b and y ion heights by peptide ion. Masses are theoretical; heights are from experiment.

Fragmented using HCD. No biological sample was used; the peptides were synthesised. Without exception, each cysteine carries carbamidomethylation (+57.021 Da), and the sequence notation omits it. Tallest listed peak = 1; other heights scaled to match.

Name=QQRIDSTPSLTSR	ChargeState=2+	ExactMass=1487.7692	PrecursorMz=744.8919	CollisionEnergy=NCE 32
M/Z	height	Ion
175.1190	0.45	y1
262.1510	0.05	y2
363.1987	0.04	y3
413.2256	0.07	b3
616.8333	0.06	y11²⁺
641.3365	0.78	b5
660.3675	0.43	y6
728.3686	0.16	b6
761.4152	0.12	y7
829.4163	0.18	b7
848.4472	1.00	y8
963.4742	0.26	y9
1013.5010	0.06	b9
1076.5582	0.23	y10
1126.5851	0.24	b10
//

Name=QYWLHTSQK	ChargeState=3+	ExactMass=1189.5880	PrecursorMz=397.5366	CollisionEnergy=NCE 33
M/Z	height	Ion
147.1128	1.00	y1
275.1714	0.19	y2
292.1292	0.08	b2
300.6586	0.63	y5²⁺
357.2007	0.21	y6²⁺
362.2034	0.52	y3
450.2403	0.12	y7²⁺
463.2511	0.71	y4
600.3100	0.82	y5
713.3940	0.37	y6
//

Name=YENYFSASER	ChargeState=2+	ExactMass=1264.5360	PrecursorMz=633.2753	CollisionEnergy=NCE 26
M/Z	height	Ion
175.1190	0.05	y1
293.1132	0.58	b2
304.1616	0.03	y2
348.6692	0.01	y6²⁺
391.1936	0.10	y3
407.1561	0.36	b3
430.2009	0.02	y7²⁺
462.2307	0.16	y4
487.2223	0.02	y8²⁺
549.2627	0.60	y5
551.7437	0.01	y9²⁺
570.2195	0.12	b4
696.3311	0.92	y6
717.2878	0.03	b5
859.3945	0.39	y7
973.4374	1.00	y8
1102.4800	0.14	y9
//

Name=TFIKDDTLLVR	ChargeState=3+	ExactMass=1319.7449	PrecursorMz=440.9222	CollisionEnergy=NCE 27
M/Z	height	Ion
175.1190	0.15	y1
194.1394	0.06	y3²⁺
249.1234	0.21	b2
250.6814	0.03	y4²⁺
274.1874	0.35	y2
301.2052	0.01	y5²⁺
303.1683	0.01	b5²⁺
360.6818	0.01	b6²⁺
362.2074	0.02	b3
387.2714	1.00	y3
411.2056	0.02	b7²⁺
467.7477	0.01	b8²⁺
480.2797	0.40	y8²⁺
490.3024	0.01	b4
500.3555	0.25	y4
536.8217	0.43	y9²⁺
601.4032	0.07	y5
605.3293	0.02	b5
610.3559	0.15	y10²⁺
716.4301	0.05	y6
720.3563	0.06	b6
821.4039	0.14	b7
831.4570	0.28	y7
934.4880	0.03	b8
959.5520	0.06	y8
1047.5721	0.01	b9
//

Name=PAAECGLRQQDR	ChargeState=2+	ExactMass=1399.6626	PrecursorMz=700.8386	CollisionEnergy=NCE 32
M/Z	height	Ion
169.0972	0.24	b2
175.1190	1.00	y1
240.1343	0.14	b3
290.1459	0.05	y2
369.1768	0.11	b4
418.2045	0.05	y3
516.7538	0.49	y8²⁺
529.2075	0.12	b5
546.2631	0.12	y4
581.2751	0.05	y9²⁺
613.7828	0.09	b11²⁺
616.7936	0.08	y10²⁺
652.3122	0.08	y11²⁺
699.3130	0.05	b7
855.4141	0.17	b8
872.4697	0.04	y7
1111.5312	0.05	b10
1226.5582	0.94	b11
//

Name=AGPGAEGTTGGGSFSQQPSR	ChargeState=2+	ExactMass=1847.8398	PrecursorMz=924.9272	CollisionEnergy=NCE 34
M/Z	height	Ion
175.1190	0.14	y1
226.1186	0.27	b3
262.1510	0.07	y2
283.1401	0.40	b4
354.1772	0.39	b5
359.2037	0.83	y3
483.2198	0.37	b6
487.2623	0.22	y4
615.3209	0.12	y5
641.2889	0.10	b8
702.3529	0.25	y6
849.4213	0.14	y7
936.4534	0.13	y8
993.4749	0.23	y9
1050.4963	0.45	y10
1107.5178	0.92	y11
1208.5654	0.82	y12
1309.6132	0.35	y13
1366.6345	1.00	y14
1495.6771	0.48	y15
1566.7142	0.10	y16
1623.7357	0.13	y17
//

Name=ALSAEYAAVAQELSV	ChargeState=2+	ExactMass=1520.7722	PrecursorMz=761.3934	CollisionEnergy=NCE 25
M/Z	height	Ion
118.0863	0.08	y1
185.1284	0.17	b2
205.1183	1.00	y2
272.1605	0.10	b3
318.2024	0.13	y3
343.1976	0.06	b4
447.2449	0.13	y4
472.2402	0.20	b5
575.3035	0.10	y5
635.3035	0.20	b6
646.3406	0.32	y6
706.3406	0.30	b7
745.4091	0.12	y7
777.3777	0.41	b8
816.4462	0.10	y8
876.4462	0.61	b9
887.4833	0.07	y9
947.4833	0.20	b10
1050.5466	0.05	y10
1075.5419	0.12	b11
1204.5845	0.48	b12
1317.6685	0.08	b13
//

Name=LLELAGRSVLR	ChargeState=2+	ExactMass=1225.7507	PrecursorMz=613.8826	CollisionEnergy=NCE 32
M/Z	height	Ion
175.1190	1.00	y1
227.1754	0.51	b2
288.2030	0.05	y2
356.2180	0.42	b3
436.2773	0.80	y8²⁺
469.3021	0.07	b4
474.3035	0.14	y4
500.7986	0.17	y9²⁺
540.3392	0.05	b5
557.3406	0.25	y10²⁺
687.4260	0.04	y6
753.4617	0.05	b7
758.4631	0.07	y7
840.4938	0.04	b8
871.5472	0.06	y8
939.5622	0.22	b9
1000.5898	0.09	y9
1052.6462	0.67	b10
//

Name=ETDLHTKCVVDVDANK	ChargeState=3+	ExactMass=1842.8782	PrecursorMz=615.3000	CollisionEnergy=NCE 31
M/Z	height	Ion
147.1128	0.17	y1
231.0975	0.07	b2
261.1557	0.22	y2
332.1928	0.31	y3
346.1245	0.12	b3
413.2087	0.04	b7²⁺
447.2198	0.26	y4
459.2086	0.01	b4
493.2240	0.11	b8²⁺
510.2449	0.02	y9²⁺
542.7582	0.09	b9²⁺
546.2882	0.38	y5
574.2924	0.08	y10²⁺
592.2924	0.04	b10²⁺
596.2675	0.09	b5
624.8163	0.11	y11²⁺
649.8059	0.09	b11²⁺
661.3151	1.00	y6
693.3457	0.24	y12²⁺
697.3151	0.09	b6
749.8878	0.08	y13²⁺
756.8536	0.05	b13²⁺
760.3835	0.78	y7
807.4012	0.31	y14²⁺
825.4101	0.08	b7
857.9250	0.08	y15²⁺
859.4520	0.20	y8
985.4407	0.02	b8
1019.4826	0.14	y9
1084.5092	0.05	b9
1147.5776	0.05	y10
1248.6252	0.02	y11
//

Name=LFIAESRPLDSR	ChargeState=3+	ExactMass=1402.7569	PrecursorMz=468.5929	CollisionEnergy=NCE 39
M/Z	height	Ion
175.1190	0.26	y1
261.1598	0.15	b2
262.1510	1.00	y2
294.1610	0.02	y5²⁺
377.1779	0.03	y3
415.7276	0.14	y7²⁺
480.2489	0.05	y8²⁺
490.2620	0.01	y4
515.7675	0.18	y9²⁺
572.3094	0.24	y10²⁺
587.3148	0.14	y5
645.8437	0.09	y11²⁺
1030.5276	0.04	y9
//

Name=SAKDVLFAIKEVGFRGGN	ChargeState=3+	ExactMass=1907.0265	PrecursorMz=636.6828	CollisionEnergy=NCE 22
M/Z	height	Ion
133.0608	0.06	y1
159.0764	0.04	b2
287.1714	0.02	b3
402.1983	0.03	b4
403.2048	0.01	y4
416.7318	0.03	b8²⁺
418.2065	0.02	y8²⁺
473.2738	0.01	b9²⁺
482.2540	0.09	y9²⁺
501.2667	0.02	b5
538.7960	0.03	y10²⁺
550.2732	0.03	y5
574.3146	0.02	y11²⁺
601.8426	0.13	b11²⁺
607.2947	0.16	y6
614.3508	0.03	b6
647.8488	0.04	y12²⁺
651.3768	0.13	b12²⁺
679.8876	0.02	b13²⁺
704.3908	0.08	y13²⁺
706.3631	0.08	y7
753.9250	0.06	y14²⁺
761.4192	0.02	b7
811.4385	0.17	y15²⁺
831.4723	1.00	b15²⁺
832.4564	0.08	b8
835.4057	0.11	y8
875.4860	0.06	y16²⁺
888.4938	0.02	b17²⁺
945.5404	0.09	b9
963.5007	0.03	y9
//

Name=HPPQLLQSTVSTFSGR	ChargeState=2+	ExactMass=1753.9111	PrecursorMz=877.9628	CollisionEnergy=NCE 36
M/Z	height	Ion
175.1190	0.08	y1
232.1404	0.02	y2
235.1190	0.85	b2
319.1725	0.02	y3
466.2408	0.06	y4
567.2885	0.05	y5
654.3206	0.14	y6
686.3984	0.02	b6
753.3890	0.09	y7
760.9070	0.11	y14²⁺
809.4334	1.00	y15²⁺
854.4366	0.14	y8
941.4687	0.34	y9
1069.5272	0.41	y10
1182.6113	0.36	y11
1295.6954	0.23	y12
1423.7540	0.22	y13
1520.8068	0.29	y14
1617.8595	0.02	y15
//